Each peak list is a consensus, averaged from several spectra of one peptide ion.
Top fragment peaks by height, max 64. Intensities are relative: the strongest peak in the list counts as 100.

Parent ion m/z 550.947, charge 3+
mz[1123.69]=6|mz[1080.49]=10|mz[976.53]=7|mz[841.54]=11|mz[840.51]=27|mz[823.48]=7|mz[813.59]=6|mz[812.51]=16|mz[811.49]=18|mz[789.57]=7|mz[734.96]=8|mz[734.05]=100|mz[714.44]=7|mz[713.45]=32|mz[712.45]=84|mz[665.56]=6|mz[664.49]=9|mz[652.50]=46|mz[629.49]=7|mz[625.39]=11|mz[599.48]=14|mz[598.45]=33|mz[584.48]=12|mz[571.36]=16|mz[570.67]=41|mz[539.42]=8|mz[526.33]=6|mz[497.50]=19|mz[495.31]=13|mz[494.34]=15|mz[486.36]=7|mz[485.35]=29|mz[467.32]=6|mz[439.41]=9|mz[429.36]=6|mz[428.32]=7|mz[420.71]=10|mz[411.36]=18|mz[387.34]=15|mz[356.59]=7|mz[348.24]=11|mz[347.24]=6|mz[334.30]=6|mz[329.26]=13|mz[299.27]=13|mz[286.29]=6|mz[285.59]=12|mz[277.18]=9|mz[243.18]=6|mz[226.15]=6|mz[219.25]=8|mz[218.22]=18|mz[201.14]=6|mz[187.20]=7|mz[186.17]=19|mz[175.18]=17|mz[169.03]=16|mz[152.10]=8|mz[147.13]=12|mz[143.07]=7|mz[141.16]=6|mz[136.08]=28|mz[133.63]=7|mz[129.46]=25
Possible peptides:
1. GRDVGLNQVSMFEAK [99%]
Elemental formula: C70H115N21O23S | Theoretical neutral mass: 1649.8195 Da | Residues the ladder does not order: G1-D3, N7-Q8, V9-S10
What each peak is:
147.13	y1 +K
218.22	y2 +A
347.24	y3 +E
494.34	y4 +F
625.39	y5 +M
811.49	y7 +VS
329.26	b3 +GRD
428.32	b4 +V
485.35	b5 +G
243.18	b5(2+)
598.45	b6 +L
840.51	b8 +NQ
420.71	b8(2+)
201.14	y2-NH3
411.36	b4-NH3
467.32	b5-H2O
823.48	b8-NH3
186.17	a2
712.45	y6 or b7
486.36	b5 isotope
599.48	b6 isotope
841.54	b8 isotope

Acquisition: The analysed material came from Zea mays. Fragmentation by HCD. Fragment tolerance: 0.5 m/z.